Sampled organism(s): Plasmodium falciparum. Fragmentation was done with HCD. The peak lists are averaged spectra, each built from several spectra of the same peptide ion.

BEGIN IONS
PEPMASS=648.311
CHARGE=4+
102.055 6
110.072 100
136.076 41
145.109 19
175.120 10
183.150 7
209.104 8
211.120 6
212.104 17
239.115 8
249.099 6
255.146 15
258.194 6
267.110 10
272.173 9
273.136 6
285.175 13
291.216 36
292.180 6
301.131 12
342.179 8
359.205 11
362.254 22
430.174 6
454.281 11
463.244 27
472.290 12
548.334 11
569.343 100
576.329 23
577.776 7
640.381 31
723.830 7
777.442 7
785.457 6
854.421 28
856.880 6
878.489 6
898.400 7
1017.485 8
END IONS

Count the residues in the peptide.
It has 20 residues.

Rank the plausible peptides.
(itraq4)-FGNIYDYHYEHETHAPLSPR
Confidence: very high, 99%

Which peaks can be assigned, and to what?
imm(E): 102.055
imm(H): 110.072
imm(Y): 136.076
tag ion: 145.109
y1: 175.120
int HA: 209.104
int TH-CO: 211.120
int TH: 239.115
int EH-H2O: 249.099
y2-NH3: 255.146
int EH: 267.110
y2: 272.173
int YH-CO: 273.136
y5^2: 285.175
b1: 292.180
int YH: 301.131
y3-NH3: 342.179
y3: 359.205
int HYE: 430.174
y4-H2O: 454.281
b3: 463.244
y4: 472.290
a4: 548.334
y5: 569.343
b4: 576.329
b8^2: 577.776
y6: 640.381
b10^2: 723.830
y7: 777.442
b6: 854.421
b12^2: 856.880
y8: 878.489
b13-H2O^2: 898.400
b7: 1017.485